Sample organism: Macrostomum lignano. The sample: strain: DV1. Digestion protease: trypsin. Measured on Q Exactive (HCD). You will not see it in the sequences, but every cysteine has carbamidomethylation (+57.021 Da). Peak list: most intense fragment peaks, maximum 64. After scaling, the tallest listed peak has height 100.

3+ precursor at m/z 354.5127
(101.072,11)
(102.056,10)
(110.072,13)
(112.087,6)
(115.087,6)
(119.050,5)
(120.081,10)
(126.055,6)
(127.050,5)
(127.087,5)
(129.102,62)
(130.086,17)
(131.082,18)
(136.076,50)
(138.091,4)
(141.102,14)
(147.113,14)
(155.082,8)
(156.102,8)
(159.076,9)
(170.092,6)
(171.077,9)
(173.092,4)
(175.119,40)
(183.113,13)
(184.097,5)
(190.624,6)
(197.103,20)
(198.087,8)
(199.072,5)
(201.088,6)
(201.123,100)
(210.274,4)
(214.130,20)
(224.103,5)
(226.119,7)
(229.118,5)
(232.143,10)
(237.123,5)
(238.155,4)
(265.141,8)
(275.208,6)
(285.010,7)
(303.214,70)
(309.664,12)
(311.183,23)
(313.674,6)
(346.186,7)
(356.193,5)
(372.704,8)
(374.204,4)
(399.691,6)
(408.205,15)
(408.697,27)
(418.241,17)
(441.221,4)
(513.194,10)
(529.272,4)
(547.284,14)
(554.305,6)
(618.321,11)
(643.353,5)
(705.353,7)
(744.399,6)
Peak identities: 201.123 = a2 | 303.214 = y2 | 175.119 = y1 | 408.697 = y7-NH3++ | 418.241 = y3 | 408.205 = y7-H2O++ | 547.284 = y4 | 309.664 = y5++ | 101.072 = imm(Q) | 618.321 = y5 | 102.056 = imm(E) | 265.141 = y4-H2O++ | 705.353 = y6 | 112.087 = imm(R-NH3) | 229.118 = b2 | 529.272 = y4-H2O
Candidate sequences:
1) DLQSAEDKR (0.99)
PTMs: none; Theoretical neutral mass: 1060.5149 Da; Precursor mass error: +1.3 ppm; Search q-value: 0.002; Measured neutral mass: 1060.516 Da